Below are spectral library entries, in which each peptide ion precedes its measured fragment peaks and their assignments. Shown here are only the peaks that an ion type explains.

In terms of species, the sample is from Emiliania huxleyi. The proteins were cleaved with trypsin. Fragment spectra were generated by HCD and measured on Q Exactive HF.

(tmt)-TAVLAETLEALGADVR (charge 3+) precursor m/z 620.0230
102.055:5 = immonium E
158.093:7 = y1-NH3
173.092:4 = int(AE-CO)
175.119:26 = y1
187.144:12 = int(TL-CO)
201.087:7 = int(AE)
215.139:9 = int(TL)
230.170:17 = whole tag
243.134:9 = int(LE)
257.161:7 = y2-NH3
274.188:100 = y2
331.218:4 = b1
402.255:12 = b2
473.329:5 = a3
501.324:34 = b3
517.273:19 = y5
614.408:49 = b4
630.357:7 = y6
685.445:22 = b5
701.394:6 = y7
814.488:10 = b6
897.525:15 = b7-H2O
915.536:6 = b7
Posterior probability: 0.99

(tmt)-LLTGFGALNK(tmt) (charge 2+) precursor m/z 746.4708
120.081:9 = immonium F
230.171:100 = whole tag
276.135:2 = int(FGA)
315.260:21 = a1
343.255:34 = b1
376.276:20 = y1
428.344:4 = a2
456.339:13 = b2
473.291:2 = y2-NH3
490.320:8 = y2
557.387:4 = b3
603.403:5 = y3
614.408:6 = b4
731.462:4 = y5
761.477:2 = b5
818.498:4 = b6
889.536:3 = b7
935.551:4 = y7
1036.599:3 = y8
Posterior probability: 0.99

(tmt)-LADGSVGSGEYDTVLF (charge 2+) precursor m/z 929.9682
120.081:14 = immonium F
136.076:100 = immonium Y
145.061:7 = int(GS)
166.087:15 = y1
187.072:21 = int(AD)
199.072:11 = int(DT-H2O)
217.082:19 = int(DT)
230.171:40 = whole tag
274.104:6 = int(SGE)
279.098:12 = int(YD)
279.171:15 = y2
315.260:9 = a1
331.125:7 = int(ADGS)
343.255:22 = b1
362.135:20 = int(YDT-H2O)
380.145:6 = int(YDT)
414.292:16 = b2
529.319:40 = b3
586.340:13 = b4
645.378:9 = a5
655.362:20 = b5-H2O
673.372:50 = b5
744.446:7 = a6
754.430:10 = b6-H2O
772.441:19 = b6
829.462:15 = b7
916.494:10 = b8
973.515:8 = b9
1102.559:17 = b10
Posterior probability: 0.99

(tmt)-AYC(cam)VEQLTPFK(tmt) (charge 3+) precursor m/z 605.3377
102.056:10 = immonium E
120.081:16 = immonium F
136.076:17 = immonium Y
215.139:9 = int(LT)
230.170:97 = whole tag
273.213:6 = a1
301.207:16 = b1
310.702:14 = y3^2+
376.276:100 = y1
464.273:15 = b2
506.319:7 = y2-NH3
523.345:32 = y2
596.307:10 = a3
620.397:46 = y3
624.302:45 = b3
695.375:6 = a4
723.370:15 = b4
852.413:11 = b5
980.472:9 = b6
Posterior probability: 0.99